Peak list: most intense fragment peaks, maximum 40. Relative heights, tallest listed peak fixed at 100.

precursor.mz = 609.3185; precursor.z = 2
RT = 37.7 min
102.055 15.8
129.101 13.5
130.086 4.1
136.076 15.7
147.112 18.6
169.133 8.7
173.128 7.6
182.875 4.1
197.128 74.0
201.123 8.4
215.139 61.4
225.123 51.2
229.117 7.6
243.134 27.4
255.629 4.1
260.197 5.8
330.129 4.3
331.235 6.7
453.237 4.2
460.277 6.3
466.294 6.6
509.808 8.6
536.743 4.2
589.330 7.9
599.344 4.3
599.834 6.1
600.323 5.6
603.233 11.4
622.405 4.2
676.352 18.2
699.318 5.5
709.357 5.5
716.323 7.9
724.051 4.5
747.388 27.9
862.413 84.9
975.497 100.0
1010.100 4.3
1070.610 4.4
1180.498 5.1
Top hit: (ac)-SLLDASEEAIK [99%]
Calculated mass: 1216.6187 Da; From protein: Vinculin (VCL, P18206); Location: 721-731; Organism: Homo sapiens; Precursor neutral mass: 1216.622 Da; Order taken from the database: S1-L2, S6-E7
Annotation:
102.055  a1
129.101  y1-H2O
130.086  y1-NH3
147.112  y1
201.123  internal LD-CO
215.139  a2
225.123  b2-H2O
229.117  internal LD
243.134  b2
260.197  y2
330.129  internal EEA
331.235  y3
453.237  b4-H2O
460.277  y4
676.352  y6
747.388  y7
862.413  y8
975.497  y9

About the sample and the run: Sample species: Homo sapiens. Protease used: trypsin. Method used for fragmentation: HCD.